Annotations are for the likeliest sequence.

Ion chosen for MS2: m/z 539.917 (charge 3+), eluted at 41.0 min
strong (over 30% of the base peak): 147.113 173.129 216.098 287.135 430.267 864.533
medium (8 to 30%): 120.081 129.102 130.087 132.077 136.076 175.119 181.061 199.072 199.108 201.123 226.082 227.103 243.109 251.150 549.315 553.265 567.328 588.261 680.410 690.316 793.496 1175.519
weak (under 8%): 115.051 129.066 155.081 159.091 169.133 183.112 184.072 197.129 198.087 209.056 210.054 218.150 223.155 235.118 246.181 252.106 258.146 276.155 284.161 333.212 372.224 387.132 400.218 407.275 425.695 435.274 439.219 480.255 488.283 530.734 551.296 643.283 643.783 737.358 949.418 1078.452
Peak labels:
y1+ +K: 147.113
y2+ +E: 276.155
y3+ +Y: 439.219
y4+ +N: 553.265
y5+ +H: 690.316
y7+ +C(+57.02)V: 949.418
y9+ +PE: 1175.519
y9++: 588.261
b2+ +SL: 201.123
y1-H2O+: 129.102
y1-NH3+: 130.087
y2-H2O+: 258.146
y8-H2O++: 530.734
y10-H2O++: 643.283
y10-NH3++: 643.783
b2-H2O+: 183.112
a2+: 173.129
int PEC(+57.02): 387.132
Y immonium: 136.076
Shortlist:
1. SLNQPEC(+57.02)VHNYEK, 99%
Chemical formula: C68H104N20O24S; Calculated monoisotopic mass: 1616.7253 Da; Explained intensity: 39%; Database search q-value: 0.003; Cleavage: one end was not made by the enzyme; Order not shown by the fragments: S1-L2, N3-Q4, P5-E6, C7-V8

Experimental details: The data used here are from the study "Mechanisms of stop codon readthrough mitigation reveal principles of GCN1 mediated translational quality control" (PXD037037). Species listed for the study: Caenorhabditis elegans and Homo sapiens. Digest: trypsin. Recorded with HCD fragmentation (instrument: Q Exactive HF).